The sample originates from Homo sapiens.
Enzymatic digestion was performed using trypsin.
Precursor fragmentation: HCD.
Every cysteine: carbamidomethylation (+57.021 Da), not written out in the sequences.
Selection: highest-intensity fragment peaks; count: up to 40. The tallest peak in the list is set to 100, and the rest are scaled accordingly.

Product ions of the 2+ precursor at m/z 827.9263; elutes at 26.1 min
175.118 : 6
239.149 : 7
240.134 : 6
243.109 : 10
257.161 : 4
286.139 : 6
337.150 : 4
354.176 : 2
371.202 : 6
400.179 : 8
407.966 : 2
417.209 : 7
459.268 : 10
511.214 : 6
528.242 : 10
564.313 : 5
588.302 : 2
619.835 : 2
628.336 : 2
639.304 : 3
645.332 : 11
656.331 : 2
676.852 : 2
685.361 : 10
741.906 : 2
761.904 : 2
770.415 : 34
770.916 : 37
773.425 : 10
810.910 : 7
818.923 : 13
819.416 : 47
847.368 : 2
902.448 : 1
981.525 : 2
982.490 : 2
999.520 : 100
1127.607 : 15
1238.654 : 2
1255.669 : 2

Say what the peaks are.
175.118	y1 +R
459.268	y4 +NGI
588.302	y5 +E
645.332	y6 +G
773.425	y7 +K
999.520	y9 +PE
1127.607	y10 +K
564.313	y10++
1255.669	y11 +Q
628.336	y11++
685.361	y12++ +N
741.906	y13++ +L
770.415	y14++ +G
286.139	b3 +DGL
400.179	b4 +N
528.242	b5 +Q
656.331	b6 +K
981.525	y9-H2O
982.490	y9-NH3
1238.654	y11-NH3
619.835	y11-NH3++
676.852	y12-NH3++
761.904	y14-NH3++
511.214	b5-NH3
639.304	b6-NH3
818.923	precursor-H2O++
819.416	precursor-NH3++
243.109	NQ internal
257.161	QK internal
371.202	NQK internal
770.916	y14++ isotope

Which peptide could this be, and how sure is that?
DGLNQKPEKGENGIR (0.99)

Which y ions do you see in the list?
y1, y4, y5, y6, y7, y9, y10, y11, y12, y13 and y14.

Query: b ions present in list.
b3, b4, b5 and b6.